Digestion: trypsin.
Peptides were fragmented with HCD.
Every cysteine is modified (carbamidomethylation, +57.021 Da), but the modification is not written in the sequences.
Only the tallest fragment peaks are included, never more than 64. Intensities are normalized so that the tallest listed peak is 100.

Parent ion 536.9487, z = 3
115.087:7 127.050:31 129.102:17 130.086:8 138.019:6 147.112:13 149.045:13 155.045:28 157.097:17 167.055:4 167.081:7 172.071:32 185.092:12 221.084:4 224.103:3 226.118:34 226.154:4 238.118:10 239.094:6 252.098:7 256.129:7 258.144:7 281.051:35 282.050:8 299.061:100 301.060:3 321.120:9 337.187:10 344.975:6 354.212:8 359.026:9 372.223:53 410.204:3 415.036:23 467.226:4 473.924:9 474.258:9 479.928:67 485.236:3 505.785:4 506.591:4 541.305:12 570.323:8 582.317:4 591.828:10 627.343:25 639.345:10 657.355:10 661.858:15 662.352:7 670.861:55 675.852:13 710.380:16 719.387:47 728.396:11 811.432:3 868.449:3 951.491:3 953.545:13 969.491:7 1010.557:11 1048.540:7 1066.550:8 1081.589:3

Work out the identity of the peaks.
mz,ion
147.112,y_1 +K
372.223,y_3 +PQ
570.323,y_5 +PT
657.355,y_6 +S
728.396,y_7 +A
953.545,y_9 +PK
1010.557,y_10 +G
505.785,y_10²⁺
1081.589,y_11 +A
541.305,y_11²⁺
591.828,y_12²⁺ +T
627.343,y_13²⁺ +A
670.861,y_14²⁺ +S
719.387,y_15²⁺ +P
479.928,y_15³⁺
172.071,b_2 +GN
129.102,y_1-H2O
130.086,y_1-NH3
258.144,y_2-NH3
354.212,y_3-H2O
639.345,y_6-H2O
710.380,y_7-H2O
661.858,y_14-H2O²⁺
662.352,y_14-NH3²⁺
155.045,b_2-NH3
252.098,b_3-NH3
157.097,int PS-CO
167.081,int PS-H2O
185.092,int PS
226.118,int PQ
226.154,int PK
238.118,int PSA-H2O
256.129,int PSA
485.236,int PSATAG

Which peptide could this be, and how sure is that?
GNPSATAGPKASPTPQK (almost certain, 99%)